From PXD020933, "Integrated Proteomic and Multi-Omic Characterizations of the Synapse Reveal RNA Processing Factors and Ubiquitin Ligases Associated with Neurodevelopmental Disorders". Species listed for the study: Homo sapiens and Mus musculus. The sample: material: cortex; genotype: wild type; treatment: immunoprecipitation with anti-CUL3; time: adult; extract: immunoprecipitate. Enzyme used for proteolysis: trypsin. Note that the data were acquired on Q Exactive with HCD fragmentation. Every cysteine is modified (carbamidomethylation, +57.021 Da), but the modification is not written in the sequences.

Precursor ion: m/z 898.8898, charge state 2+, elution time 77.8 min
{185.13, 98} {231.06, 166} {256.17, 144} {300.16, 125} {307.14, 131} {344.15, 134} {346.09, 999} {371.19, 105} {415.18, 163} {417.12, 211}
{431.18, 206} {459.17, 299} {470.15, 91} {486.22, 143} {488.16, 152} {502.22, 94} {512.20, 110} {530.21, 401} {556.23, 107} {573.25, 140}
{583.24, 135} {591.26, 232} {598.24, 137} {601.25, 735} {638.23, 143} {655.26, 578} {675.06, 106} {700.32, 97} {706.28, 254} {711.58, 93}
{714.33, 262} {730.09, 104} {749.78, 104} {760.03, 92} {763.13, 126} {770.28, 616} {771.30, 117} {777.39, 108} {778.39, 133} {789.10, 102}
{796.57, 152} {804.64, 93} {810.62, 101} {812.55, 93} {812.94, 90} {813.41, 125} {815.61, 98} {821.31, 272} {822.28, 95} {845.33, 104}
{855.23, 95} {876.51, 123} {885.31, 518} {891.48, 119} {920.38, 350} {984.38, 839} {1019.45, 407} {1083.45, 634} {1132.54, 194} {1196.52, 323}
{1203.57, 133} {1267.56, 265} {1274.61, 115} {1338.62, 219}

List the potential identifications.
DDDIAALVVDN(+0.98)GSGM(+15.99)CK 0.99

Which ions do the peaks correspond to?
y(2) +CK = 307.14 | y(5) +SGM(+15.99) = 598.24 | y(6) +G = 655.26 | y(7) +N(+0.98) = 770.28 | y(8) +D = 885.31 | y(9) +V = 984.38 | y(10) +V = 1083.45 | y(11) +L = 1196.52 | y(12) +A = 1267.56 | y(13) +A = 1338.62 | b(2) +DD = 231.06 | b(3) +D = 346.09 | b(4) +I = 459.17 | b(5) +A = 530.21 | b(6) +A = 601.25 | b(7) +L = 714.33 | y(6)-CH4SO = 591.26 | y(6)-NH3 = 638.23 | y(7)-CH4SO = 706.28 | y(8)-CH4SO = 821.31 | y(9)-CH4SO = 920.38 | y(10)-CH4SO = 1019.45 | y(11)-CH4SO = 1132.54 | y(12)-CH4SO = 1203.57 | y(13)-CH4SO = 1274.61 | b(5)-H2O = 512.20 | b(6)-H2O = 583.24 | a(4) = 431.18 | a(5) = 502.22 | a(6) = 573.25 | int IA = 185.13 | int IAA = 256.17 | int DIA = 300.16 | int DDI = 344.15 | int DIAA = 371.19 | int DDIA = 415.18

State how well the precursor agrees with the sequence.
The calculated m/z comes out at 898.8875, for an error of +2.6 ppm.

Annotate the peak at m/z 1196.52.
The identity of the m/z 1196.52 peak is y(11): the last 11 residues (LVVDNGSGMCK), charge 1+.

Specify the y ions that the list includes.
y2, y5, y6, y7, y8, y9, y10, y11, y12 and y13.

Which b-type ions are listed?
b2, b3, b4, b5, b6 and b7.